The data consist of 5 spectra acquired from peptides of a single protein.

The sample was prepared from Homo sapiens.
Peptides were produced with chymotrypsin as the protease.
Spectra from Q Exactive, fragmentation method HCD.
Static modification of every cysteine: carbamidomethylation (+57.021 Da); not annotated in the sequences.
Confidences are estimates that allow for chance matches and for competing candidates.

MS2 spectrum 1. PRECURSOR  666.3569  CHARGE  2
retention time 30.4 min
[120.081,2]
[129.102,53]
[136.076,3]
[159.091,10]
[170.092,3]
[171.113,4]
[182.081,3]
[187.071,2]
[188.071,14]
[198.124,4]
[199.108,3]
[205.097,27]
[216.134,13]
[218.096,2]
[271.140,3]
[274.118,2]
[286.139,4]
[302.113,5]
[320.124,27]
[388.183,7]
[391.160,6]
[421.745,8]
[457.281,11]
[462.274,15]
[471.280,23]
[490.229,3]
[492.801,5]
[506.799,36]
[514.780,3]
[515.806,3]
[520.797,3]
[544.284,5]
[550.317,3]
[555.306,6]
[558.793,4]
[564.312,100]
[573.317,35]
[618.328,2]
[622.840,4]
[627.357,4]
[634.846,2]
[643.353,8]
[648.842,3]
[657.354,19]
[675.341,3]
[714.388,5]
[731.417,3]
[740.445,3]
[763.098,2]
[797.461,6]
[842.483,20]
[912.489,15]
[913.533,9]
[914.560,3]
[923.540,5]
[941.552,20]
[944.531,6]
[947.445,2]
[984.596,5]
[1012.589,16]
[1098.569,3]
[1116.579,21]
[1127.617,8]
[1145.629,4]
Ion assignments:
- 159.091: imm. W
- 171.113: int(LG)
- 187.071: int(AD)
- 198.124: b2-H2O
- 199.108: b2-NH3
- 205.097: y1
- 216.134: b2
- 286.139: int(VAD)
- 302.113: y2-H2O
- 320.124: y2
- 388.183: b4
- 391.160: y3
- 421.745: b8++
- 462.274: b9-H2O++
- 471.280: b9++
- 490.229: y4
- 506.799: b10++
- 544.284: b5
- 555.306: b11-H2O++
- 558.793: y10++
- 564.312: b11++
- 618.328: y5
- 622.840: y11++
- 657.354: precursor-H2O++
- 675.341: y6
- 714.388: b7
- 842.483: b8
- 923.540: b9-H2O
- 941.552: b9
- 944.531: y8
- 984.596: a10
- 1012.589: b10
- 1098.569: y10-H2O
- 1116.579: y10
- 1127.617: b11
Candidates, best first:
#1 SKGDRLGKVADW: firm

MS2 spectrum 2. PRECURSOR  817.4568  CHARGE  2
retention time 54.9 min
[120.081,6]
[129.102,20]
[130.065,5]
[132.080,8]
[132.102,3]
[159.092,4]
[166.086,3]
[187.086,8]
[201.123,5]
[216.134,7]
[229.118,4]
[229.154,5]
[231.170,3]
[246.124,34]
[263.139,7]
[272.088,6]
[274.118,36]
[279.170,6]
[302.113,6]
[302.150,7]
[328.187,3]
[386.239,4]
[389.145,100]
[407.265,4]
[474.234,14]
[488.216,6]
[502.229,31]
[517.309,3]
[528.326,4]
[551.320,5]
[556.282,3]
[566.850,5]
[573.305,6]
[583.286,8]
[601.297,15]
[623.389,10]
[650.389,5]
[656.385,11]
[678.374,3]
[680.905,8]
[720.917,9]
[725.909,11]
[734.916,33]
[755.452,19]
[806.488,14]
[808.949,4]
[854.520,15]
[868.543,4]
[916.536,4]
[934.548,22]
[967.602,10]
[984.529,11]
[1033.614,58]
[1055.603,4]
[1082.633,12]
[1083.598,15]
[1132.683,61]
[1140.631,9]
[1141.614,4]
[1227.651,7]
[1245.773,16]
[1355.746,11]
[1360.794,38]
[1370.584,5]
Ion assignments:
- 120.081: imm. F
- 159.092: imm. W
- 166.086: y1
- 201.123: int(DI-CO)
- 216.134: int(SK)
- 229.118: int(DI)
- 246.124: a2
- 274.118: b2
- 279.170: y2
- 302.113: int(WD)
- 328.187: int(DIV)
- 386.239: int(GSKL)
- 389.145: b3
- 407.265: y3
- 474.234: a4
- 502.229: b4
- 517.309: y9++
- 551.320: y5
- 566.850: y10++
- 573.305: a5
- 583.286: b5-H2O
- 601.297: b5
- 623.389: y11++
- 650.389: y6
- 678.374: b12++
- 680.905: y12++
- 725.909: b13-H2O++
- 734.916: b13++
- 806.488: y7
- 808.949: precursor-NH3++
- 916.536: y8-H2O
- 934.548: y8
- 984.529: b8
- 1033.614: y9
- 1055.603: a9
- 1083.598: b9
- 1132.683: y10
- 1140.631: b10
- 1227.651: b11
- 1245.773: y11
- 1355.746: b12
- 1360.794: y12
Candidates, best first:
#1 SWDIVVQRVGSKLF: firm

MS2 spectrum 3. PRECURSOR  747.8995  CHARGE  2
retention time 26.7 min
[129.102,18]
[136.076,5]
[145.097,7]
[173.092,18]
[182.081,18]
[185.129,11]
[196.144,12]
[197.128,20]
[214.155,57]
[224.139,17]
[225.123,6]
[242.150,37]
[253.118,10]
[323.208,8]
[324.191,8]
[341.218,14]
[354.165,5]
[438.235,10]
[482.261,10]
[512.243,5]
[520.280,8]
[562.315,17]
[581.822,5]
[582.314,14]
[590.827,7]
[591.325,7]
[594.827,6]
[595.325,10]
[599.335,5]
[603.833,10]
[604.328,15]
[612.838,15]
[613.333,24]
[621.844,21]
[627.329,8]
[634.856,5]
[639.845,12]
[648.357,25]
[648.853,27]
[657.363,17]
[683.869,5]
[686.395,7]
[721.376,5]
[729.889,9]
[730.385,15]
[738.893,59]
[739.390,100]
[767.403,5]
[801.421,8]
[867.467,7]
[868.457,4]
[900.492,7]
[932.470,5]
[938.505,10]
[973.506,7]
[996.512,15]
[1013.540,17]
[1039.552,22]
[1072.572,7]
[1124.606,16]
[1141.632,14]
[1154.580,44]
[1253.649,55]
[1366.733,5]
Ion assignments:
- 136.076: imm. Y
- 145.097: int(TA-CO)
- 173.092: int(TA)
- 182.081: y1
- 214.155: a2
- 224.139: b2-H2O
- 225.123: b2-NH3
- 242.150: b2
- 253.118: y2
- 323.208: b3-H2O
- 324.191: b3-NH3
- 341.218: b3
- 354.165: y3
- 438.235: b4-H2O
- 482.261: y4
- 520.280: y9++
- 562.315: b10-H2O++
- 612.838: b11-H2O++
- 613.333: b11-NH3++
- 621.844: b11++
- 627.329: y11++
- 648.357: b12-H2O++
- 648.853: b12-NH3++
- 657.363: b12++
- 683.869: y12++
- 738.893: precursor-H2O++
- 739.390: precursor-NH3++
- 767.403: b7-NH3
- 867.467: y7
- 868.457: b8-NH3
- 938.505: y8
- 996.512: b9-NH3
- 1013.540: b9
- 1039.552: y9
- 1124.606: b10-NH3
- 1141.632: b10
- 1154.580: y10
- 1253.649: y11
- 1366.733: y12
Candidates, best first:
#1 QLVDTARTQKTAY: firm

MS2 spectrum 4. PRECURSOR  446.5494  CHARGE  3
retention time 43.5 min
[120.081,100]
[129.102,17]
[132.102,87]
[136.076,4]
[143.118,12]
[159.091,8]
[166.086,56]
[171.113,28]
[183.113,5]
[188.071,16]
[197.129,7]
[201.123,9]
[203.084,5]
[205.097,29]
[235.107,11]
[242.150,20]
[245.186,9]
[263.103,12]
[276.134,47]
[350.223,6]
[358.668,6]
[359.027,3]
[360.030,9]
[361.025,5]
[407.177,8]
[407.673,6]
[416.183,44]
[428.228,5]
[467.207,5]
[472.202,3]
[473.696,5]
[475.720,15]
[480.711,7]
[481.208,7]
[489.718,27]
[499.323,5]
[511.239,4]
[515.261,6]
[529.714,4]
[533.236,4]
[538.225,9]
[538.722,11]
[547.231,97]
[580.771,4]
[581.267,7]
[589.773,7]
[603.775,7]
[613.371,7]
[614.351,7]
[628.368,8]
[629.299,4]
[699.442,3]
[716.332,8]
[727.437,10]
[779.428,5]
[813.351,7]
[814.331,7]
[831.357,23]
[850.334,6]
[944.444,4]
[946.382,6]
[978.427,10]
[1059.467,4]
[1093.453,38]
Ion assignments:
- 120.081: imm. F
- 132.102: y1
- 235.107: int(DF-CO)
- 245.186: y2
- 263.103: int(DF)
- 358.668: b6++
- 407.177: b7-H2O++
- 407.673: b7-NH3++
- 416.183: b7++
- 480.711: b8-H2O++
- 481.208: b8-NH3++
- 489.718: b8++
- 515.261: b4
- 538.225: b9-H2O++
- 538.722: b9-NH3++
- 547.231: b9++
- 603.775: b10++
- 629.299: b5
- 716.332: b6
- 813.351: b7-H2O
- 814.331: b7-NH3
- 831.357: b7
- 978.427: b8
- 1093.453: b9
Candidates, best first:
#1 DKRDNSDFDLL: firm

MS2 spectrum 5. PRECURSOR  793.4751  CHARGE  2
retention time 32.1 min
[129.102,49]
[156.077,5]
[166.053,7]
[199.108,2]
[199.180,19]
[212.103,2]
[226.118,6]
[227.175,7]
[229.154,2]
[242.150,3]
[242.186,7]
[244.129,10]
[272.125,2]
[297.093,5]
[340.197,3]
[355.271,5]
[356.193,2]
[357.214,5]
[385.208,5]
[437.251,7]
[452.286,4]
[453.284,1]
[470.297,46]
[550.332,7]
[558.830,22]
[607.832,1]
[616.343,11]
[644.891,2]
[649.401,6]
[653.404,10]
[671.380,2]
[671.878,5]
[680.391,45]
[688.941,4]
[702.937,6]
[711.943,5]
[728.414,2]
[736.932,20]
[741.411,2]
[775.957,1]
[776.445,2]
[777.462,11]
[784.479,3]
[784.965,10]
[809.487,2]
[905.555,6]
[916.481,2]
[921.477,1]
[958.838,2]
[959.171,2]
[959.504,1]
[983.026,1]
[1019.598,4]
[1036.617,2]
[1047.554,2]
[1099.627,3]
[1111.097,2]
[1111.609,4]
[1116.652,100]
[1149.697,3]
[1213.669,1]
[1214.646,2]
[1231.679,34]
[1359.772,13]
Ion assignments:
- 199.180: a2
- 212.103: int(PN)
- 227.175: b2
- 242.186: int(LK)
- 244.129: int(KD)
- 340.197: int(PNK)
- 355.271: b3
- 357.214: int(LKD)
- 437.251: y3
- 452.286: b4-H2O
- 453.284: y7++
- 470.297: b4
- 550.332: y4
- 558.830: y9++
- 607.832: y10-NH3++
- 616.343: y10++
- 644.891: b11-NH3++
- 649.401: y5
- 653.404: b11++
- 671.380: y11-H2O++
- 671.878: y11-NH3++
- 680.391: y11++
- 702.937: b12++
- 728.414: y12-NH3++
- 736.932: y12++
- 777.462: y6
- 784.965: precursor-NH3++
- 809.487: b7
- 905.555: y7
- 1019.598: y8
- 1036.617: b9
- 1099.627: y9-NH3
- 1116.652: y9
- 1149.697: b10
- 1213.669: y10-H2O
- 1214.646: y10-NH3
- 1231.679: y10
- 1359.772: y11
Candidates, best first:
#1 ILKDPNKQVIRVY: firm

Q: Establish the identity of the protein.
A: Eukaryotic translation initiation factor 3 subunit D (EIF3D, O15371).

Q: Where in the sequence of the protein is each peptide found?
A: SKGDRLGKVADW (34-45), QLVDTARTQKTAY (81-93), SWDIVVQRVGSKLF (264-277), DKRDNSDFDLL (279-289), ILKDPNKQVIRVY (508-520).

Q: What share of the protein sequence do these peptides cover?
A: Coverage 11% (63/548 residues).